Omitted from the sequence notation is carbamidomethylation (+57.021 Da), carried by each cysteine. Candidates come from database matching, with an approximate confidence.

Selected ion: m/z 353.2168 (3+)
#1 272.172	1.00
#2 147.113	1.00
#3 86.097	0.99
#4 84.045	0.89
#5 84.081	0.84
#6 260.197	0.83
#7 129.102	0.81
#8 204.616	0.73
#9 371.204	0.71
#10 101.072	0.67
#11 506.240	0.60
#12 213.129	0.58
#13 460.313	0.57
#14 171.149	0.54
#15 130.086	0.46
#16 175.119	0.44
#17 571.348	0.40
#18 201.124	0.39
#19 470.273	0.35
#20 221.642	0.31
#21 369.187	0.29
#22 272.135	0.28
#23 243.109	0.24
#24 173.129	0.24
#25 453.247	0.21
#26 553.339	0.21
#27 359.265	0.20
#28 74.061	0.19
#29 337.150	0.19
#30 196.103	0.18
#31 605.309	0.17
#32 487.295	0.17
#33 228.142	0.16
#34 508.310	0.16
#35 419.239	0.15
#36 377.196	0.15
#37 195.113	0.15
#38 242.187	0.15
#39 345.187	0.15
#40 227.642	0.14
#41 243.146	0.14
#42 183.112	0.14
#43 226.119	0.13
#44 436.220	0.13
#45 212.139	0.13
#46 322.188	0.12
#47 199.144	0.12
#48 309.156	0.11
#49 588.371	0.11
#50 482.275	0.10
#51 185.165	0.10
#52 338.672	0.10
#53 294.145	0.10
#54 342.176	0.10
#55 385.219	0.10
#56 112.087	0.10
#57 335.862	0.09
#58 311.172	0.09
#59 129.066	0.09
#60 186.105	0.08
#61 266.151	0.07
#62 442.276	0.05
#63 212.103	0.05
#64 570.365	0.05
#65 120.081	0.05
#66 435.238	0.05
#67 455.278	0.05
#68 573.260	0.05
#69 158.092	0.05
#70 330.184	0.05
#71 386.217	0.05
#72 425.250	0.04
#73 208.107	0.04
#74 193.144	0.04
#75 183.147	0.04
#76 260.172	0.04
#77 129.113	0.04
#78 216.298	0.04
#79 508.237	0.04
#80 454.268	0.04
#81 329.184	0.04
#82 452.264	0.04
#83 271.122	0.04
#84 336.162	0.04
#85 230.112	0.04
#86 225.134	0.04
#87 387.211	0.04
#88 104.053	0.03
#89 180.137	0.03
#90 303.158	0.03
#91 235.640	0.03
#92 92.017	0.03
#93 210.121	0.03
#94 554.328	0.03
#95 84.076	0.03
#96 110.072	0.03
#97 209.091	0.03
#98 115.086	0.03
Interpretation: KNQVQTVIK
ID confidence: high
Modified residues: none
Elemental formula: C46H84N14O14
Precursor mass error: -0.5 ppm
Matched intensity: 49%
Backbone bonds with an ion: 7 of 8
Source protein: Translation initiation factor IF-3 (infC, Q0RF98)
Taxon: Frankia alni
Observed mass: 1056.629 Da
Order not shown by the fragments: K1-N2
Peak annotations: y1 = 147.113, y1 2+ = 74.061, y2 = 260.197, y3 = 359.265, y3 2+ = 180.137, y4 = 460.313, y5 = 588.371, b2 = 243.146, b3 = 371.204, b3 2+ = 186.105, b4 = 470.273, b4 2+ = 235.640, y1-H2O = 129.102, y1-NH3 = 130.086, y2-H2O = 242.187, y5-H2O = 570.365, y5-NH3 = 571.348, b2-H2O = 225.134, b2-NH3 = 226.119, b4-H2O = 452.264, b4-NH3 = 453.247, a4 = 442.276, internal VQT-H2O = 311.172, internal VQT = 329.184, internal NQV = 342.176, Q-NH3 immonium = 84.045, K-NH3 immonium = 84.081, L/I immonium = 86.097, Q immonium = 101.072

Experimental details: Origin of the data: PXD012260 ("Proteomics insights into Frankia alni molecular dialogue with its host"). The sample derives from Frankia alni ACN14a. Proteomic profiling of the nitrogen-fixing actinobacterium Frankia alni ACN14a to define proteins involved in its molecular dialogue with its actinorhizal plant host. Sample conditions: strain: ACN14a. Proteins were subjected to digestion with trypsin. Recorded on Q Exactive.